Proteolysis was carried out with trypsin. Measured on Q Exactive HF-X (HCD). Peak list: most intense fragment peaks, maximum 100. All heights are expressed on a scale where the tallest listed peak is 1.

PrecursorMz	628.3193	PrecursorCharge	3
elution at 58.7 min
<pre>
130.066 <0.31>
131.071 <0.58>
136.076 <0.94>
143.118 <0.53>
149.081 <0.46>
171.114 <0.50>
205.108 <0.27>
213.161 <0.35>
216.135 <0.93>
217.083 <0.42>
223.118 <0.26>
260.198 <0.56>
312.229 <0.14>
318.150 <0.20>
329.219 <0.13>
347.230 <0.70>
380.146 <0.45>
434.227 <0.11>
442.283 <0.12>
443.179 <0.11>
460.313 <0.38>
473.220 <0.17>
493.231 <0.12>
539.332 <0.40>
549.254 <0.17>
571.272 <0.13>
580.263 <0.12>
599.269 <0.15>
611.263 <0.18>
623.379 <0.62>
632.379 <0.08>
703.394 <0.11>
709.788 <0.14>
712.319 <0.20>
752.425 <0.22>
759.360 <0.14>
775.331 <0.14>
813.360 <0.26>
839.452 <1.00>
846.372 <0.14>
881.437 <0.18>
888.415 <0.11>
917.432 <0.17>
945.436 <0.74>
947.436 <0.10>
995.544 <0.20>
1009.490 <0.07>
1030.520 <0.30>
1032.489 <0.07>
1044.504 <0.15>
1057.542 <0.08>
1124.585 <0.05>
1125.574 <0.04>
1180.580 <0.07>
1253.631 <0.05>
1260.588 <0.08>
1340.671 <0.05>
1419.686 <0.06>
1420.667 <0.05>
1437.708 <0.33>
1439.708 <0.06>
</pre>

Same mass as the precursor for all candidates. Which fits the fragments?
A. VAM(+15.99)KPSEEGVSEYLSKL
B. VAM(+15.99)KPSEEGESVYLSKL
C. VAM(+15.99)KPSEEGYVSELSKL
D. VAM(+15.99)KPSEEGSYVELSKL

A.

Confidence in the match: high
Peak assignments: y2 = 260.198 | y3 = 347.230 | y4 = 460.313 | y5 = 623.379 | y6 = 752.425 | y7 = 839.452 | y9 = 995.544 | y10 = 1124.585 | y11 = 1253.631 | y12 = 1340.671 | y13 = 1437.708 | b2 = 171.114 | b3 = 318.150 | b8 = 888.415 | b9 = 945.436 | b9++ = 473.220 | b10 = 1044.504 | b12 = 1260.588 | b13++ = 712.319 | y3-H2O = 329.219 | b9-CH4SO = 881.437 | a2 = 143.118 | int SK = 216.135 | int SE = 217.083 | int SEY = 380.146 | int PSEE = 443.179 | int SEYL = 493.231 | int PSEEGV = 599.269 | Imm-Y = 136.076